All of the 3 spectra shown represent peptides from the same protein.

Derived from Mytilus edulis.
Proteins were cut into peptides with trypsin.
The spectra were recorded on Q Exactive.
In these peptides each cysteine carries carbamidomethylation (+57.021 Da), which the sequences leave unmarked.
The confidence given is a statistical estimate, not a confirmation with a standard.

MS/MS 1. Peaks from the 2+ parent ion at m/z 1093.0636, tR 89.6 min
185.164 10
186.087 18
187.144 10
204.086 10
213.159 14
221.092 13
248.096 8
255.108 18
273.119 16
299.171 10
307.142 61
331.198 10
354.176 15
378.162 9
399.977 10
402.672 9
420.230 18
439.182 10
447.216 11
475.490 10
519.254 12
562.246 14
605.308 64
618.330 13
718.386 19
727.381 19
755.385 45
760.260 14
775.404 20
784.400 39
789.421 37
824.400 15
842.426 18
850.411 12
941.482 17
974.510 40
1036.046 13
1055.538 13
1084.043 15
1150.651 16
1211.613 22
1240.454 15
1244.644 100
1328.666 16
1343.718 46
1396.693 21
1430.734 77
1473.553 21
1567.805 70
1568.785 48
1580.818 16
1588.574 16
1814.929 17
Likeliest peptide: GQSVFVHSVGGGVGQALGQLCK - very strong
Fragment ions:
y2 307.142
y3 420.230
y5 605.308
y6 718.386
y7 789.421
y9 974.510
y13 1244.644
y14 1343.718
y15 1430.734
y16 1567.805
y16²⁺ 784.400
b2 186.087
b3 273.119
b5 519.254
b6 618.330
b7 755.385
b8 842.426
b9 941.482
b11 1055.538
b13 1211.613
b15 1396.693
b17 1580.818
y16-H2O²⁺ 775.404
b3-H2O 255.108
b4-H2O 354.176
b8-H2O 824.400
precursor-H2O²⁺ 1084.043
internal LGQ 299.171

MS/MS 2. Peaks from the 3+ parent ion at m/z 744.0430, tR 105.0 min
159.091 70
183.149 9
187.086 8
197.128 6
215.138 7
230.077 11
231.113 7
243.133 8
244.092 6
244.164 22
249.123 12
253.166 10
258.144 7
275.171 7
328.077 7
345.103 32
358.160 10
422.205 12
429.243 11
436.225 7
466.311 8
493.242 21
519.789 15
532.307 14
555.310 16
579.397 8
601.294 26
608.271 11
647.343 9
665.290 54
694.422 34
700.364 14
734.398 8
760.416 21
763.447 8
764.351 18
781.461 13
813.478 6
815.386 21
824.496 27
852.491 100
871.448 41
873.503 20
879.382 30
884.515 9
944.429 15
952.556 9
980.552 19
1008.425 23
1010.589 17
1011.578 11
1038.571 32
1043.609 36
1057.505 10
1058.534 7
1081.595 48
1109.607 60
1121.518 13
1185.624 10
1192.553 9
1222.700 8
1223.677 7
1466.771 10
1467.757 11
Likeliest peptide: IRPVIDSAWALEDVGDAM[Oxidation]QK - very strong
Fragment ions:
y2 275.171
y3 422.205
y4 493.242
y5 608.271
y6 665.290
y7 764.351
y8 879.382
y9 1008.425
y10 1121.518
y11 1192.553
b4 466.311
b5 579.397
b6 694.422
b7 781.461
b8 852.491
b9 1038.571
b9²⁺ 519.789
b10 1109.607
b10²⁺ 555.310
b11 1222.700
b13 1466.771
y2-NH3 258.144
y4-CH4SO 429.243
y6-CH4SO 601.294
y7-CH4SO 700.364
y8-CH4SO 815.386
y9-CH4SO 944.429
b2-NH3 253.166
b7-H2O 763.447
a8 824.496
internal PV 197.128
internal LE-CO 215.138
internal LE 243.133
internal GDA 244.092
internal LED 358.160
imm. W 159.091

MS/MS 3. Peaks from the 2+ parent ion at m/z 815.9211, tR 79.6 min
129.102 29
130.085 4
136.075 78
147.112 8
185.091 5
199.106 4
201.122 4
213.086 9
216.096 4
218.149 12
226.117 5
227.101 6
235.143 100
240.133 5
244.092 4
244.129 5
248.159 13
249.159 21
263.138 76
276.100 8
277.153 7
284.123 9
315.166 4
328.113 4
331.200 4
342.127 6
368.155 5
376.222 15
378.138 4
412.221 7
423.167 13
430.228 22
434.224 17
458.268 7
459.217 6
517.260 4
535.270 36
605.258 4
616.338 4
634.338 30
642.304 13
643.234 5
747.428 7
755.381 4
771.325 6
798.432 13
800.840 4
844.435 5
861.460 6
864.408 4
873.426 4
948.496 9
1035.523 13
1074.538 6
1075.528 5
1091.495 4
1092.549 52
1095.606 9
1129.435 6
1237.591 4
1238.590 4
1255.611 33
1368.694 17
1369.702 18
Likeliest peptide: YVLYGSSNIVTGETK - very strong
Fragment ions:
y1 147.112
y2 248.159
y4 434.224
y5 535.270
y6 634.338
y7 747.428
y8 861.460
y9 948.496
y10 1035.523
y11 1092.549
y12 1255.611
y13 1368.694
b2 263.138
b3 376.222
y1-H2O 129.102
y1-NH3 130.085
y5-H2O 517.260
y8-NH3 844.435
y11-H2O 1074.538
y11-NH3 1075.528
y12-NH3 1238.590
a2 235.143
internal VT 201.122
internal LY-CO 249.159
internal LY 277.153
internal SNI 315.166
imm. Y 136.075
y13 13C 1369.702

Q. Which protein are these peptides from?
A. Synaptic vesicle membrane protein VAT-1,Synaptic vesicle membrane protein VAT-1 homolog-like,Synaptic vesicle membrane protein VAT-1 homolog (MEDL_63081, A0A8S3VCN7).

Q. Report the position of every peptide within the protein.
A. GQSVFVHSVGGGVGQALGQLCK (96-117), YVLYGSSNIVTGETK (187-201), IRPVIDSAWALEDVGDAMQK (262-281).

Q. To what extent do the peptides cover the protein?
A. Coverage = 57/332 residues = 17%.